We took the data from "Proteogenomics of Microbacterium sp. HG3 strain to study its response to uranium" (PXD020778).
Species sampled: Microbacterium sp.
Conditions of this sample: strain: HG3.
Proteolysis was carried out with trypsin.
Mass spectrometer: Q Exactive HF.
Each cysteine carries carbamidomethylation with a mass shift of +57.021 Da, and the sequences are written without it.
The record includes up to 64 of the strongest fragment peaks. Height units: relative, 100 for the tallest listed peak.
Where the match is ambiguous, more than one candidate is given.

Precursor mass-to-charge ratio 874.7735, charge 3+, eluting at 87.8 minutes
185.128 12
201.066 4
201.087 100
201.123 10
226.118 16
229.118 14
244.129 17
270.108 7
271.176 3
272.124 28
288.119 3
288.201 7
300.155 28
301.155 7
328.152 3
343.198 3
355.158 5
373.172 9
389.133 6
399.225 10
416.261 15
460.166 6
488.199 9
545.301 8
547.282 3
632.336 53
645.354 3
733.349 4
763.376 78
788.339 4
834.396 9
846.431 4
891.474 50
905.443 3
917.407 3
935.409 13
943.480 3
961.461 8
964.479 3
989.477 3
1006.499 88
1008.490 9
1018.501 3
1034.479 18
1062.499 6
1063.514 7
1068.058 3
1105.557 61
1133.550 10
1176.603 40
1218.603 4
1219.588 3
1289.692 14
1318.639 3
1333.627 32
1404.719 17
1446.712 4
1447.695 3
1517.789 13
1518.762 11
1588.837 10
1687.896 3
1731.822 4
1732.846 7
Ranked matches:
1. AEATDGDKFVALDLAVDKMSEQLR: secure, 99%
Formula: C112H184N30O40S
Calculated mass: 2621.3007 Da
Precursor error: -0.8 ppm
Explained intensity: 86%
Protein: Ribosome hibernation promoting factor (raiA, A0AAD3X458)
Position in protein: 69-92
Observed mass: 2621.299 Da
Order not shown by the fragments: A1-E2, G6-K8, L23-R24
Interpreted peaks: int AL (185.128); b2 (201.087); int LD-28 (201.123); int LD (229.118); a3 (244.129); int ATD-18 (270.108); y2-17 (271.176); b3 (272.124); int ATD (288.119); y2 (288.201); int ALD (300.155); int VDK (343.198); b4-18 (355.158); b4 (373.172); int TDGD (389.133); int VALD (399.225); y3 (416.261); b5 (488.199); y4 (545.301); y5 (632.336); y11^2 (645.354); y6 (763.376); b8 (788.339); y7 (891.474); b9-18 (917.407); b9 (935.409); y8-17 (989.477); y8 (1006.499); b10 (1034.479); y19^2 (1068.058); y9 (1105.557); y10 (1176.603); b12 (1218.603); y11 (1289.692); b13 (1333.627); y12 (1404.719); b14 (1446.712); y13 (1517.789); y14 (1588.837); y15 (1687.896); b17 (1731.822)